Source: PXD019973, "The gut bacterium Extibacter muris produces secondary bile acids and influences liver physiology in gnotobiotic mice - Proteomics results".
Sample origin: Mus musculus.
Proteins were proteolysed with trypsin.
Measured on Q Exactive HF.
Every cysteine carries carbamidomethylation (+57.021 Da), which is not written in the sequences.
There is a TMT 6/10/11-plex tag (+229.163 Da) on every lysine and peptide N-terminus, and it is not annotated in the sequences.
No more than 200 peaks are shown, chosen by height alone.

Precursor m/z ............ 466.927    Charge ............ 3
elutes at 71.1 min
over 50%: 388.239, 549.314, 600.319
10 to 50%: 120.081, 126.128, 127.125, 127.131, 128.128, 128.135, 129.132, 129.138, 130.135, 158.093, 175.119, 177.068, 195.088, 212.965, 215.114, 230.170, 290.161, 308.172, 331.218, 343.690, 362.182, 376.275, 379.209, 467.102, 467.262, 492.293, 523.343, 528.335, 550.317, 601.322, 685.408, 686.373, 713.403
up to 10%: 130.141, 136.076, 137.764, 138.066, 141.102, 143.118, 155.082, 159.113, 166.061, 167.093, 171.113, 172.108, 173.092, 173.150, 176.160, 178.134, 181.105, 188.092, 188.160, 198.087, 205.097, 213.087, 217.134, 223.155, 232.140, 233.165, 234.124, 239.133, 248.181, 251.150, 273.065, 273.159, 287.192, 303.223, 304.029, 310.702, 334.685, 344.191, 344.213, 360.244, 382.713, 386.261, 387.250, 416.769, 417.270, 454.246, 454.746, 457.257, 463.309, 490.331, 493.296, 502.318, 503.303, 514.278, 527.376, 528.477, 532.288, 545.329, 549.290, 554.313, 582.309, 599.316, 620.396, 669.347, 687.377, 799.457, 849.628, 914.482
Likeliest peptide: TGPN[+0.9840]LHGLFGR, 99%
Molecular formula: C60[13C]4H100N17[15N]O17
Calculated monoisotopic mass: 1397.7618 Da
Intensity explained: 77%
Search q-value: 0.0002
Measured neutral mass: 1397.759 Da
Residues the ladder does not order: none
Annotation: 549.314 [y5+], 600.319 [b4+], 388.239 [b2+], 230.170 [cleaved tag], 129.138 [reporter], 120.081 [Imm-F], 129.132 [reporter], 128.135 [reporter], 130.135 [reporter], 127.131 [reporter], 362.182 [y3-NH3+], 343.690 [y6++], 128.128 [reporter], 175.119 [y1+], 331.218 [b1+], 126.128 [reporter], 127.125 [reporter], 195.088 [internal-HG], 686.373 [y6+], 601.322 [b4+ iso1], 713.403 [b5+], 550.317 [y5+ iso1], 492.293 [y4+], 215.114 [y2-NH3+], 379.209 [y3+], 158.093 [y1-NH3+], 308.172 [internal-LHG], 685.408 [a5+], 303.223 [a1+], 232.140 [y2+], 251.150 [internal-LH], 532.288 [y5-NH3+], 205.097 [internal-FG], 171.113 [internal-GL], 799.457 [y7+], 454.246 [b7++], 143.118 [internal-GL-CO], 454.746 [b7++ iso1], 344.191 [y6++ iso1], 213.087 [internal-PN[+0.9840]], 687.377 [y6+ iso1], 914.482 [y8+], 669.347 [y6-NH3+], 360.244 [a2+], 493.296 [y4+ iso1], 167.093 [internal-HG-CO], 223.155 [internal-LH-CO], 130.141 [reporter], 155.082 [internal-GP], 582.309 [b4-H2O+]